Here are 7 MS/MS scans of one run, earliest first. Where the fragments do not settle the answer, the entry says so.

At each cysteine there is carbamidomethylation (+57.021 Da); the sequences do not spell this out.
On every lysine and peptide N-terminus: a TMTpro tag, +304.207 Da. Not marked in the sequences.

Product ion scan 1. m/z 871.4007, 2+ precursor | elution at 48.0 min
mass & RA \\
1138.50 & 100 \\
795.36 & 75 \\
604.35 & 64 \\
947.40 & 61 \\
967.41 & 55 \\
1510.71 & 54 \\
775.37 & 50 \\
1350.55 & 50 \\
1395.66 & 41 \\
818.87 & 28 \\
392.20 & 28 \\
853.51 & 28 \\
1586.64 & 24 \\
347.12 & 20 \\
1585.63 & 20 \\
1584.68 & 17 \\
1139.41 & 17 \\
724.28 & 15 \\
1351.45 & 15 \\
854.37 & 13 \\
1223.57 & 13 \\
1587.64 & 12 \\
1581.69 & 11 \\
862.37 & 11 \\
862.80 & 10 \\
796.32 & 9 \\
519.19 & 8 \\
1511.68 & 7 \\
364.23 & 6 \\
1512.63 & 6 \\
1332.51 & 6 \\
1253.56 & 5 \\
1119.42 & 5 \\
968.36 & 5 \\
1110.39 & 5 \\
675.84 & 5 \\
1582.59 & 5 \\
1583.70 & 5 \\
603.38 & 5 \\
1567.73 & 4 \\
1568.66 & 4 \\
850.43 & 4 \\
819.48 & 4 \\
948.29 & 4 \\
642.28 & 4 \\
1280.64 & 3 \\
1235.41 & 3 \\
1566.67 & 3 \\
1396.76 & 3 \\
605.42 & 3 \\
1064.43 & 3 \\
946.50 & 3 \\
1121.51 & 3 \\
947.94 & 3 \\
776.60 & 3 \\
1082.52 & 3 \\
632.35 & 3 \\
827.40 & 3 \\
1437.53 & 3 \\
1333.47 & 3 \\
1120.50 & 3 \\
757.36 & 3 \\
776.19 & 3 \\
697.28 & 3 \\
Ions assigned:
y3+	347.12
a1+	364.23
b1+	392.20
y5+	519.19
b3+	603.38
b4-H2O+	642.28
y13++	675.84
b5-H2O+	757.36
b5+	775.37
b5+ iso1	776.19
y7+	795.36
y7+ iso1	796.32
prec-H2O++	862.37
b7+	947.40
y9+	967.41
y9+ iso1	968.36
y10-H2O+	1064.43
b8+	1110.39
y11-H2O+	1121.51
y11+	1139.41
b9+	1223.57
y12-H2O+	1235.41
y12+	1253.56
b10+	1280.64
y13-H2O+	1332.51
y13+	1350.55
y13+ iso1	1351.45
b11+	1395.66
b11+ iso1	1396.76
b12+	1510.71
b12+ iso1	1511.68
b13+	1567.73
b13+ iso1	1568.66
First choice: SPNGN[Deamidated]GDYLGDDGR
Estimated confidence: moderate
Other candidates: SPN[Deamidated]GNGDYLGDDGR [very low]
The doubt is over which residue is modified.
From protein: NAD-specific glutamate dehydrogenase, large form (KY5_3163c, A0A291Q8Z4)
Organism: Streptomyces formicae

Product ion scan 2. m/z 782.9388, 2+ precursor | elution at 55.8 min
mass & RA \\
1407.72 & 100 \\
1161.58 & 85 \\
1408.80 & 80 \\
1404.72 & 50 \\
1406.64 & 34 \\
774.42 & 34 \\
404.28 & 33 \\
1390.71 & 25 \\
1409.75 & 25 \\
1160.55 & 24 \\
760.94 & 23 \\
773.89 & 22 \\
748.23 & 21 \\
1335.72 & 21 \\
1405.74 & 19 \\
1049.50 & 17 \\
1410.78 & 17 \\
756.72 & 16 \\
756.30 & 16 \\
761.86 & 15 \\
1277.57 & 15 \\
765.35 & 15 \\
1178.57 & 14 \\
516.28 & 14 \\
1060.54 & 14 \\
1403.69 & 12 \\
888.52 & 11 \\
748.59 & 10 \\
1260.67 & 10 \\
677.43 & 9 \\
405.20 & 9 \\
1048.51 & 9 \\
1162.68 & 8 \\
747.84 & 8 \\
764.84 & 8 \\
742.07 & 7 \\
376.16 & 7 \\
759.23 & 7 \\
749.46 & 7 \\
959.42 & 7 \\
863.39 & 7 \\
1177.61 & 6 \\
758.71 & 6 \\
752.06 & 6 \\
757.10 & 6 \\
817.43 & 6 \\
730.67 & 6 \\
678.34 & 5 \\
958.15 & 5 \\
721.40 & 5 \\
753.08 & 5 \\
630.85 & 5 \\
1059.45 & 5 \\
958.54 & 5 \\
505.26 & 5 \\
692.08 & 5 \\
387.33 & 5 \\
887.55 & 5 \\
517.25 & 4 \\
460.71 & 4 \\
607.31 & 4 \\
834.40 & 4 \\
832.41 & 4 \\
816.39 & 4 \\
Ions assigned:
y3+	387.33
b1+	404.28
b1+ iso1	405.20
b2+	505.26
y4+	516.28
y4+ iso1	517.25
b4+	677.43
b5+	748.59
prec-H2O++	773.89
y7+	817.43
b6+	863.39
y8+	888.52
y9+	959.42
b8+	1049.50
y10+	1060.54
b9-H2O+	1160.55
y11+	1161.58
y11+ iso1	1162.68
b9+	1178.57
b10-NH3+	1260.67
b10+	1277.57
b11+	1390.71
First choice: VTTAAN[Deamidated]GEEVLR
Estimated confidence: moderate
Other candidates: VTTAANGEEVLR as its M+1 isotope [very low]
Deamidation and a 13C precursor both add about 1 Da.
From protein: DNA-binding response regulator, LuxR family (KY5_4856, A0A291QEG1)
Organism: Streptomyces formicae

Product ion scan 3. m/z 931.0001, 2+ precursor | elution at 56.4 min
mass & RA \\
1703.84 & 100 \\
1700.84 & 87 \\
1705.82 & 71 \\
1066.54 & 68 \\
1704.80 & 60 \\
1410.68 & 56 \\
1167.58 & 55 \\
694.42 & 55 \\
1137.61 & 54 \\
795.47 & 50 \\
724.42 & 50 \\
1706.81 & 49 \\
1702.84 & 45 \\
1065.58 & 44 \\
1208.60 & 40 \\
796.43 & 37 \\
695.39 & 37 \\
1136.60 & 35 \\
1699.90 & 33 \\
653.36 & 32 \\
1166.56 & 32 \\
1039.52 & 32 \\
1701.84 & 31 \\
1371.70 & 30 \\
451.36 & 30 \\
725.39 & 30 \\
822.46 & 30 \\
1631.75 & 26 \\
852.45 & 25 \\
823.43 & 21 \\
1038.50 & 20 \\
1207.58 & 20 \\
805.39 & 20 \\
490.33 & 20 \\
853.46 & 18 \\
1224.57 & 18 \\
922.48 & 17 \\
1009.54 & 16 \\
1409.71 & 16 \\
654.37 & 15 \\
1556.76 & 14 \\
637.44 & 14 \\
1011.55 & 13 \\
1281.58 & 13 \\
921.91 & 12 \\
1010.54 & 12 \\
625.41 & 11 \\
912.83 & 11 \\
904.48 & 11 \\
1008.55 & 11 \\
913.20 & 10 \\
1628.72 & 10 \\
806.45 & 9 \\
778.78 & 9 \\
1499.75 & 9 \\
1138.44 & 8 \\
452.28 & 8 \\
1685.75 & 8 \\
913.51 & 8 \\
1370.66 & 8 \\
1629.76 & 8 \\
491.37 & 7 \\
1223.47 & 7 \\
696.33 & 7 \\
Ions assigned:
y1+	451.36
y1+ iso1	452.28
b2+	490.33
b2+ iso1	491.37
a3+	625.41
y3+	637.44
b3+	653.36
b3+ iso1	654.37
y4+	694.42
b4+	724.42
b4+ iso1	725.39
b5+	795.47
y5-NH3+	805.39
y5-NH3+ iso1	806.45
y5+	822.46
b6+	852.45
prec-NH3++	922.48
y6+	1008.55
b7+	1038.50
y7+	1065.58
y8+	1136.60
b8+	1166.56
y9+	1207.58
b9+	1223.47
y10+	1370.66
b11+	1409.71
First choice: GQYAAGWQGGEK as its M+1 isotope
Estimated confidence: high
Other candidates: n/a
Mods: only the fixed ones
Share of listed intensity explained: 35%
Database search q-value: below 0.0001
From protein: Glucose-6-phosphate 1-dehydrogenase (zwf, A0A291Q587)
Organism: Streptomyces formicae
Residues whose order the peaks leave open: G1-Q2, G10-E11

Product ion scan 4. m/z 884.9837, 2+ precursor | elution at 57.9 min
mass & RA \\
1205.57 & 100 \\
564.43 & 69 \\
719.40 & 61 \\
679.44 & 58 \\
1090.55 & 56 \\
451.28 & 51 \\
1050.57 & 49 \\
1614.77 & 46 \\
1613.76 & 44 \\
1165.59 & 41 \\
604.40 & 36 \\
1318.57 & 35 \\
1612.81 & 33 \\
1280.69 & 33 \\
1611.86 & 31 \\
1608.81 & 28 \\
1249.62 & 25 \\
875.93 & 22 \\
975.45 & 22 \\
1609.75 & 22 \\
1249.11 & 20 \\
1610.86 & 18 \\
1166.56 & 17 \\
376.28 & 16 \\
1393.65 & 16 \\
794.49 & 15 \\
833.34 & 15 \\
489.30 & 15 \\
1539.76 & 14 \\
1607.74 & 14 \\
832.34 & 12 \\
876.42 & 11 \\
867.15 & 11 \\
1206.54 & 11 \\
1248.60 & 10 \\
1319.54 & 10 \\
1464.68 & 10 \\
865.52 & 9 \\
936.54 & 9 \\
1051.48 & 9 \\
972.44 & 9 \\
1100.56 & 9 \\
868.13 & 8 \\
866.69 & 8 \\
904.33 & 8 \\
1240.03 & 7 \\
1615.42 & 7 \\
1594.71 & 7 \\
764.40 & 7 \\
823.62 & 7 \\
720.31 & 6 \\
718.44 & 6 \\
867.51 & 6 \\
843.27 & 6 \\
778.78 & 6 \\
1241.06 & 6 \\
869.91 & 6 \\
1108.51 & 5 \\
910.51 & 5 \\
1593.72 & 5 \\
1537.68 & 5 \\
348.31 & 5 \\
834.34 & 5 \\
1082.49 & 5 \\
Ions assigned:
a1+	348.31
b1+	376.28
y1+	451.28
b2+	489.30
y2+	564.43
b3+	604.40
y3+	679.44
b4+	719.40
b4+ iso1	720.31
y4+	794.49
b5+	833.34
b5+ iso1	834.34
y5+	865.52
prec-H2O++	875.93
y6+	936.54
b7+	975.45
y7+	1050.57
y7+ iso1	1051.48
b8+	1090.55
y8+	1165.59
y8+ iso1	1166.56
b9+	1205.57
b9+ iso1	1206.54
y9+	1280.69
b10+	1318.57
b10+ iso1	1319.54
y10+	1393.65
First choice: AIN[Deamidated]DNAADDIK
Estimated confidence: very high
Other candidates: n/a
Mods: deamidation on N3
Share of listed intensity explained: 62%
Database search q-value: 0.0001
From protein: Malate dehydrogenase (mdh, A0A291QDZ5)
Organism: Streptomyces formicae
Residues whose order the peaks leave open: none

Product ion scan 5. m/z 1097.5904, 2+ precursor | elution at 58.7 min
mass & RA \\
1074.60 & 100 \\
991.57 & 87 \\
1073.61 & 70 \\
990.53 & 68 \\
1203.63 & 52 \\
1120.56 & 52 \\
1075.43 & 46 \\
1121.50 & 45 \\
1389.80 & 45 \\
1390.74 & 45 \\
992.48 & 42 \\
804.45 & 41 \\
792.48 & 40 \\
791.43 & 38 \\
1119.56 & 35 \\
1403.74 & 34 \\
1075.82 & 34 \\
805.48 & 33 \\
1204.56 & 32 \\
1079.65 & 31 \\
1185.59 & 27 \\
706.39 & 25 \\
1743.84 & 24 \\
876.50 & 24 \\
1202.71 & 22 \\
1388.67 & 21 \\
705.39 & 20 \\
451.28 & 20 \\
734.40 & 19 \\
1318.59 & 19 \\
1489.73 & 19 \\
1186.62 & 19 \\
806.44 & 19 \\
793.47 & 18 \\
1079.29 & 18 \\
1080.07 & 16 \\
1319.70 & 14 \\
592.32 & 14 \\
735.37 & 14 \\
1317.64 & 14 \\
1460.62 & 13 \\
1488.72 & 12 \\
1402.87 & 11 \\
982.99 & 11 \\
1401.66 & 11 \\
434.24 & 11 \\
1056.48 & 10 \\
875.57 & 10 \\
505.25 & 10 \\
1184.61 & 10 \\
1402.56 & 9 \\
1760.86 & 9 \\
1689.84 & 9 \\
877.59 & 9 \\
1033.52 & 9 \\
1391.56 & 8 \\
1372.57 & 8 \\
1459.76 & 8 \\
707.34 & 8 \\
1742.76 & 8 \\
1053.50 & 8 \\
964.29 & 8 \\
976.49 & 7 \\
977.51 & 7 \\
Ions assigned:
b1+	434.24
y1+	451.28
b2+	505.25
b3+	592.32
b4+	705.39
y4+	734.40
y5+	791.43
b5+	804.45
b6+	875.57
y7+	976.49
b7+	990.53
y8-NH3+	1056.48
y8+	1073.61
b8+	1119.56
y9-H2O+	1184.61
y9-NH3+	1185.59
y9-NH3+ iso1	1186.62
y9+	1202.71
y10+	1317.64
y11+	1388.67
b11+	1401.66
b11+ iso1	1402.56
First choice: EASLVADEPGQGPGEK as its M+2 isotope
Estimated confidence: high
Other candidates: EASLVADEPGQ[Deamidated]GPGEK as its M+1 isotope [very low]
Deamidation and a 13C precursor both add about 1 Da.
Mods: only the fixed ones
Share of listed intensity explained: 32%
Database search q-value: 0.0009
From protein: RecA/RadA recombinase (KY5_1398, A0A291Q4J4)
Organism: Streptomyces formicae
Residues whose order the peaks leave open: G10-Q11, P13-E15

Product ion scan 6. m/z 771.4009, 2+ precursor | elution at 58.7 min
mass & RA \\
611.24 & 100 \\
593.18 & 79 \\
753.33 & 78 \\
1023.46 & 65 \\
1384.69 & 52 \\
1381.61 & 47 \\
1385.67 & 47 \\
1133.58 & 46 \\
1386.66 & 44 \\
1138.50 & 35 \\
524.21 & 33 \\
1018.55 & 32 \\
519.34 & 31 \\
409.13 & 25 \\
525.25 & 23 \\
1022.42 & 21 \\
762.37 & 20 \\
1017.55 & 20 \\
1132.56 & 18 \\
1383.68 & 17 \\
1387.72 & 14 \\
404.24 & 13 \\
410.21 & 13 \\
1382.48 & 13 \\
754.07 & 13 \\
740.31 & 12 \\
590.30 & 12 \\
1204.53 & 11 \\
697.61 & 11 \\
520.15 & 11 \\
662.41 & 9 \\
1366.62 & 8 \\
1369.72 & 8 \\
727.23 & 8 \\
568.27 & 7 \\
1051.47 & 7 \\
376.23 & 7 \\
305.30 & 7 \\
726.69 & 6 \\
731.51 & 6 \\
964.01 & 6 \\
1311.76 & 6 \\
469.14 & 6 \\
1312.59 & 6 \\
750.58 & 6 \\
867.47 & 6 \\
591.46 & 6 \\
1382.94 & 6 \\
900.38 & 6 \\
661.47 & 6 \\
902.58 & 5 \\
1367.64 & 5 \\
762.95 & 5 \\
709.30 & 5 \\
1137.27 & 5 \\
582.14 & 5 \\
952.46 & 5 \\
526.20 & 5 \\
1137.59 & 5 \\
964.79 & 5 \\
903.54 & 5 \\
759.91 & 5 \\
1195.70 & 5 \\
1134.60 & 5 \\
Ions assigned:
a1+	376.23
b1+	404.24
y3+	409.13
b2+	519.34
b2+ iso1	520.15
y4+	524.21
b3+	590.30
b3+ iso1	591.46
b4+	661.47
b6+	902.58
b7+	1017.55
y9+	1022.42
b8+	1132.56
y10+	1137.59
b10+	1366.62
b10+ iso1	1367.64
First choice: VDAAQLDDAYR as its M+1 isotope
Estimated confidence: moderate
Other candidates: VDAAQ[Deamidated]LDDAYR [very low]
Deamidation and a 13C precursor both add about 1 Da.
From protein: Bifunctional glutamine synthetase adenylyltransferase/adenylyl-removing enzyme (glnE, A0A291Q631)
Organism: Streptomyces formicae

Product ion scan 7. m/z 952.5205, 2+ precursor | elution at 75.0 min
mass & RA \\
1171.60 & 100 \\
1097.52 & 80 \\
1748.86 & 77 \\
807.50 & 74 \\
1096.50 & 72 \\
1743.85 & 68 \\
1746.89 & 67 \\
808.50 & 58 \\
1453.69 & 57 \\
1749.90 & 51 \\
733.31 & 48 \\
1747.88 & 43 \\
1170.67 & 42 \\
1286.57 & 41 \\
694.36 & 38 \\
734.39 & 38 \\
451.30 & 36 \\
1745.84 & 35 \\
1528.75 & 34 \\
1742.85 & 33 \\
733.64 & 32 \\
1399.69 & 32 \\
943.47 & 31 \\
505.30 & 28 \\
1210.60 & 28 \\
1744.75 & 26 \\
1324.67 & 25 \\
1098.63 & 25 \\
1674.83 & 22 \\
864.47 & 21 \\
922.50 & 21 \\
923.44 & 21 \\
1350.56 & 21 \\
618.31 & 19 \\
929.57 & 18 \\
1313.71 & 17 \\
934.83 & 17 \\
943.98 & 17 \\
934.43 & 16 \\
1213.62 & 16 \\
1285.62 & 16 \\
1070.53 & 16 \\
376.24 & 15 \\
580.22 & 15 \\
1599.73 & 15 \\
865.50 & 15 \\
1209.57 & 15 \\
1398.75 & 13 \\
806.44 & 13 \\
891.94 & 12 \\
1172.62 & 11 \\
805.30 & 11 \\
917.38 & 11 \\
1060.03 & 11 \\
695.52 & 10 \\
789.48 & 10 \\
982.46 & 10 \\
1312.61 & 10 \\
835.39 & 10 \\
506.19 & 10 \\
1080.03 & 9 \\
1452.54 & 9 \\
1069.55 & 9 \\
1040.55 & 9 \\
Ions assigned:
b1+	376.24
y1+	451.30
b2+	505.30
b2+ iso1	506.19
y2+	580.22
b3+	618.31
y3+	694.36
y3+ iso1	695.52
b4+	733.31
y4-H2O+	789.48
a5+	806.44
y4+	807.50
y5+	922.50
prec-H2O++	943.47
prec-NH3++	943.98
y6+	1069.55
b7+	1096.50
y7+	1170.67
b8+	1209.57
y8+	1285.62
y9+	1398.75
First choice: AEIDTFDLNEK as its M+1 isotope
Estimated confidence: very high
Other candidates: n/a
Mods: only the fixed ones
Share of listed intensity explained: 30%
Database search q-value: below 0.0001
From protein: Inositol transport system sugar-binding protein (KY5_6626, A0A291QJK5)
Organism: Streptomyces formicae
Residues whose order the peaks leave open: none

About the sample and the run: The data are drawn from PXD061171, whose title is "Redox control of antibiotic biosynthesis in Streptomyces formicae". Sample: Streptomyces formicae. Biomass from SFM agar (5 days, cellophane) lysed in SDS, chloroform/methanol precipitation, trypsin digestion in SDC, TMT16plex labelling, pooled, high-pH reversed-phase fractionation, LC-MS/MS on Orbitrap Eclipse. Sample conditions: material: whole-cell biomass; medium: SFM agar; time: 5 days growth. Peptides were generated by digestion with trypsin. Acquired on Orbitrap Eclipse with CID. Fragment m/z values are accurate only to about 0.5.